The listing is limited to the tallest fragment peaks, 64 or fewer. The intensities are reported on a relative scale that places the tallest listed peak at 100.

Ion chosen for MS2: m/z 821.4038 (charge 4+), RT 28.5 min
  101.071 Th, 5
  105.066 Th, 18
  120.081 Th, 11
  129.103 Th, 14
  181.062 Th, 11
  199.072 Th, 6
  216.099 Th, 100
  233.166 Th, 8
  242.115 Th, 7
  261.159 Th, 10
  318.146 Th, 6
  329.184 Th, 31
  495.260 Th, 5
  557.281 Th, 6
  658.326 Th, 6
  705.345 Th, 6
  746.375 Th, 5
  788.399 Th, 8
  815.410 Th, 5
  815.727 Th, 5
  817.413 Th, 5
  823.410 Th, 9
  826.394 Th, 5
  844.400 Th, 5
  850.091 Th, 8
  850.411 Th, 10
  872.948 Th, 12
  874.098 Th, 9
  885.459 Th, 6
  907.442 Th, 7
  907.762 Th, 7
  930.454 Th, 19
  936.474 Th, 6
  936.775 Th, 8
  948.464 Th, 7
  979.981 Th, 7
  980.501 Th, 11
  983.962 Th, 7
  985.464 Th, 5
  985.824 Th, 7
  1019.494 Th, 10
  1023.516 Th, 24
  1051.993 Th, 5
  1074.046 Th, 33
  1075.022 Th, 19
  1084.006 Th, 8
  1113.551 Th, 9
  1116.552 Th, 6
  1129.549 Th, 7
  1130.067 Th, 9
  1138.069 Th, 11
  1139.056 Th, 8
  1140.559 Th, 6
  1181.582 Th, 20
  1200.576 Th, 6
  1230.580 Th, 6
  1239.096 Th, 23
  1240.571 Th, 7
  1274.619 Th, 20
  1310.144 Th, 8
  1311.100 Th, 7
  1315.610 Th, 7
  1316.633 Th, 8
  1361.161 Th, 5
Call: SQIFSTAADSQTSVDVHVLQGEREMAAYNK - very strong
Formula: C139H220N40O50S; Monoisotopic mass: 3281.5623 Da; Share of listed intensity explained: 60%; Bond coverage: 17 of 29; Neutral mass: 3281.586 Da; Order taken from the database: S1-Q2, F4-S5, H17-V18, L19-A26, A27-Y28, N29-K30
Assigned peaks: y2 = 261.159, y4 = 495.260, y12(2+) = 705.345, y14(2+) = 823.410, y15(2+) = 872.948, y16(2+) = 930.454, y17(2+) = 979.981, y18(2+) = 1023.516, y19(2+) = 1074.046, y20(2+) = 1138.069, y21(2+) = 1181.582, y22(2+) = 1239.096, y22(3+) = 826.394, y23(2+) = 1274.619, y23(3+) = 850.091, y24(2+) = 1310.144, y25(3+) = 907.442, y27(3+) = 985.464, b2 = 216.099, b3 = 329.184, y1-H2O = 129.103, y13-NH3(2+) = 746.375, y20-NH3(2+) = 1129.549, y22-NH3(2+) = 1230.580, b2-NH3 = 199.072, b8-H2O = 788.399, Imm-Q = 101.071, Imm-F = 120.081

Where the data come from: Derived from Acididesulfobacillus acetoxydans. enzyme=trypsin. The mass spectrometer used was Orbitrap Exploris 480, with HCD as the fragmentation method.